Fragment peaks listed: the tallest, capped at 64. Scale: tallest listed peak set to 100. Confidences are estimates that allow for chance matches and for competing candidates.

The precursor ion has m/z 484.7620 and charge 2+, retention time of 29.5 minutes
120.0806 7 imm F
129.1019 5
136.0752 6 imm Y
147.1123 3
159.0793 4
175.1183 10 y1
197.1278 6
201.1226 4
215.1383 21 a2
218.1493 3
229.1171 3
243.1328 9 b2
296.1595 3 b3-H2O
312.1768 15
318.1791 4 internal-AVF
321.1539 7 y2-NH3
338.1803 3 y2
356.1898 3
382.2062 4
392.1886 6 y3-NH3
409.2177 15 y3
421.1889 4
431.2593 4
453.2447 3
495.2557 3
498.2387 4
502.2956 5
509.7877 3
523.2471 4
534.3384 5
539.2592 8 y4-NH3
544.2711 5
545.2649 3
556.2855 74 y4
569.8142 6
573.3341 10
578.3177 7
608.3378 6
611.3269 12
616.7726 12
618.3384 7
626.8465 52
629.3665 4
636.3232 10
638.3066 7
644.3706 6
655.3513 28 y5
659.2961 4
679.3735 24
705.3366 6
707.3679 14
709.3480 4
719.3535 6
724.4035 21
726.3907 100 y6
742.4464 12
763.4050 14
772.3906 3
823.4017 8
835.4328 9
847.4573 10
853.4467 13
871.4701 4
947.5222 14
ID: EIAVFAYR (99%)
Chemical formula: C46H69N11O12; Precursor mass error: -3.4 ppm; Explained intensity: 43%; Backbone bonds with an ion: 6 of 7; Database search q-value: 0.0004; Precursor neutral mass: 967.509 Da; Residues whose order the peaks leave open: E1-I2

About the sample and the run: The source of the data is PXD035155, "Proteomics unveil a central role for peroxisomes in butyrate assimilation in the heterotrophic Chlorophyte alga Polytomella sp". Species of origin: Polytomella sp. SAG 198.80. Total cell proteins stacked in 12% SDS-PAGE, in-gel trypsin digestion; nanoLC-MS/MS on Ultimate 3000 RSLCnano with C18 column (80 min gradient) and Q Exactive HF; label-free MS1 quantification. The proteins had been digested by trypsin. Data were collected on Q Exactive HF.